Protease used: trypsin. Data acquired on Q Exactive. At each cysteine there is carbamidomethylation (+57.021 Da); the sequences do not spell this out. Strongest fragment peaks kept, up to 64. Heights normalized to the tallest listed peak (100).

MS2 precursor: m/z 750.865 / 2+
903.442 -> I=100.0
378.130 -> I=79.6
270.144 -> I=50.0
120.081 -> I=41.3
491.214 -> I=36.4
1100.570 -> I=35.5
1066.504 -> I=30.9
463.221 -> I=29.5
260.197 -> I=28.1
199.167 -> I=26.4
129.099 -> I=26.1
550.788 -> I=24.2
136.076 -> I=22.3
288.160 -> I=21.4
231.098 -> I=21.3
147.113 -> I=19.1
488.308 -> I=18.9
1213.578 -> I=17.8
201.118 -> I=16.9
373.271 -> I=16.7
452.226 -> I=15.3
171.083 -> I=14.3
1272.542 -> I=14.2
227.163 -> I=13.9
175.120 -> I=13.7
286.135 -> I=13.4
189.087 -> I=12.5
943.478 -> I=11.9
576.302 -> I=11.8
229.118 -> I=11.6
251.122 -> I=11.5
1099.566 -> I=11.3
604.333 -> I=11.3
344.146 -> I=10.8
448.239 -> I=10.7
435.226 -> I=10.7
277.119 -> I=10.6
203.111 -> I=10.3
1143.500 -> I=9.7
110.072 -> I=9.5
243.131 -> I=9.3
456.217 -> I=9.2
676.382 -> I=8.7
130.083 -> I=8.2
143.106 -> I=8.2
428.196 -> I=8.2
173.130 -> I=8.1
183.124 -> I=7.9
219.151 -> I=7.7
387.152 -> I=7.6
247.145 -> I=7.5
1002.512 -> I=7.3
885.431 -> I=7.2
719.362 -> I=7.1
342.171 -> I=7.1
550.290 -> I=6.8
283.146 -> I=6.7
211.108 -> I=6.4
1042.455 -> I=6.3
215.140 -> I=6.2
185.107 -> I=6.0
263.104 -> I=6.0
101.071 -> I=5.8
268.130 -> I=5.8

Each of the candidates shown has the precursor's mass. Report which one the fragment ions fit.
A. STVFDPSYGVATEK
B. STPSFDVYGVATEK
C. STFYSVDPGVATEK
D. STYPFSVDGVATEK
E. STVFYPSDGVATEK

E, STVFYPSDGVATEK.

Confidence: 0.99
Peaks accounted for:
  147.113 y1
  448.239 y4
  604.333 y6
  719.362 y7
  903.442 y9
  452.226 y9²⁺
  1066.504 y10
  1213.578 y11
  189.087 b2
  288.160 b3
  435.226 b4
  885.431 y9-H2O
  270.144 b3-H2O
  120.081 imm(F)
  136.076 imm(Y)